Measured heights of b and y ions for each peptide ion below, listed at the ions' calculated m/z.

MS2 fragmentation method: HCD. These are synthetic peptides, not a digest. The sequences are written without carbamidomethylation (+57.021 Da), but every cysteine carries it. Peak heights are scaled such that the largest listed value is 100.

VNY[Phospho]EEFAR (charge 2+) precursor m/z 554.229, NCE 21
175.119	12	y(1)
214.119	42	b(2)
246.156	14	y(2)
393.224	20	y(3)
457.148	23	b(3)
504.695	100	y(7)^2
522.267	18	y(4)
586.191	7	b(4)
651.310	27	y(5)
715.233	7	b(5)
862.302	3	b(6)
894.339	90	y(6)
933.339	4	b(7)
1008.382	39	y(7)

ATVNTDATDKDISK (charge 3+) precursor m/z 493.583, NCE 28
147.113	4	y(1)
173.092	23	b(2)
234.145	7	y(2)
347.229	7	y(3)
439.235	6	y(8)^2
462.256	2	y(4)
496.748	6	y(9)^2
547.272	24	y(10)^2
590.351	4	y(5)
604.294	93	y(11)^2
653.828	100	y(12)^2
704.352	20	y(13)^2
705.378	5	y(6)
806.425	5	y(7)
877.463	6	y(8)
992.490	7	y(9)
1093.537	5	y(10)
1207.580	1	y(11)

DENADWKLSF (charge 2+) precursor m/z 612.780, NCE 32
166.086	86	y(1)
245.077	100	b(2)
253.118	64	y(2)
359.120	49	b(3)
366.202	4	y(3)
430.157	16	b(4)
494.297	47	y(4)
530.241	2	b(9)^2
545.184	18	b(5)
680.377	43	y(5)
731.263	18	b(6)
795.404	36	y(6)
859.358	3	b(7)
866.441	17	y(7)
972.442	22	b(8)
980.484	19	y(8)
1059.474	8	b(9)

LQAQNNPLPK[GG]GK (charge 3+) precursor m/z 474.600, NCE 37
147.113	6	y(1)
204.134	5	y(2)
242.150	15	b(2)
272.166	3	y(4)^2
313.187	7	b(3)
441.246	7	b(4)
446.272	21	y(3)
543.325	100	y(4)
555.289	9	b(5)
656.409	3	y(5)
669.331	19	b(6)
753.462	5	y(6)

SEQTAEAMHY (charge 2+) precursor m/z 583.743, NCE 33
182.081	9	y(1)
217.082	54	b(2)
319.140	100	y(2)
345.140	12	b(3)
361.152	3	y(6)^2
446.188	8	b(4)
450.181	22	y(3)
521.218	40	y(4)
540.227	9	y(9)^2
650.260	41	y(5)
721.297	48	y(6)
822.345	61	y(7)
950.404	21	y(8)

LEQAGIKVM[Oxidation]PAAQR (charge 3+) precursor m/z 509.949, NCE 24
243.134	36	b(2)
271.656	5	y(5)^2
345.174	2	y(6)^2
371.193	15	b(3)
374.215	5	y(3)
442.230	6	b(4)
445.252	2	y(4)
458.755	12	y(8)^2
493.771	2	b(9)^2
515.297	5	y(9)^2
542.305	29	y(5)
543.808	53	y(10)^2
579.327	67	y(11)^2
643.356	100	y(12)^2
689.340	4	y(6)
707.877	23	y(13)^2
788.408	4	y(7)
916.503	2	y(8)

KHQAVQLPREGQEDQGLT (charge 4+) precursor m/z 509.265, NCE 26
120.066	89	y(1)
233.150	5	y(2)
266.161	3	b(2)
282.666	13	b(5)^2
346.696	23	b(6)^2
394.220	5	b(3)
403.238	34	b(7)^2
458.253	3	b(12)^3
465.257	6	b(4)
501.267	11	b(13)^3
529.815	2	b(9)^2
539.609	40	b(14)^3
564.325	7	b(5)
582.296	23	b(15)^3
594.336	1	b(10)^2
601.303	76	b(16)^3
615.291	2	y(11)^2
622.847	5	b(11)^2
638.998	2	b(17)^3
686.876	23	b(12)^2
692.384	9	b(6)
751.397	21	b(13)^2
805.468	6	b(7)
808.911	33	b(14)^2
872.940	6	b(15)^2
901.451	100	b(16)^2

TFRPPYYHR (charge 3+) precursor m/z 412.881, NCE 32
156.593	7	y(2)^2
175.119	75	y(1)
203.116	18	b(3)^2
238.124	6	y(3)^2
249.123	4	b(2)
251.642	22	b(4)^2
300.169	5	b(5)^2
312.178	42	y(2)
368.182	8	y(5)^2
405.224	44	b(3)
416.709	25	y(6)^2
475.241	83	y(3)
494.759	55	y(7)^2
502.277	21	b(4)
568.293	100	y(8)^2
638.305	26	y(4)
735.357	21	y(5)
762.393	12	b(6)
832.410	48	y(6)
925.457	2	b(7)

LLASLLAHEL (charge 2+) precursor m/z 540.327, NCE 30
132.102	3	y(1)
227.175	73	b(2)
298.213	13	b(3)
385.245	7	b(4)
398.203	36	y(3)
469.241	28	y(4)
483.785	3	y(9)^2
582.325	21	y(5)
695.409	10	y(6)
782.441	30	y(7)
853.478	100	y(8)
966.562	12	y(9)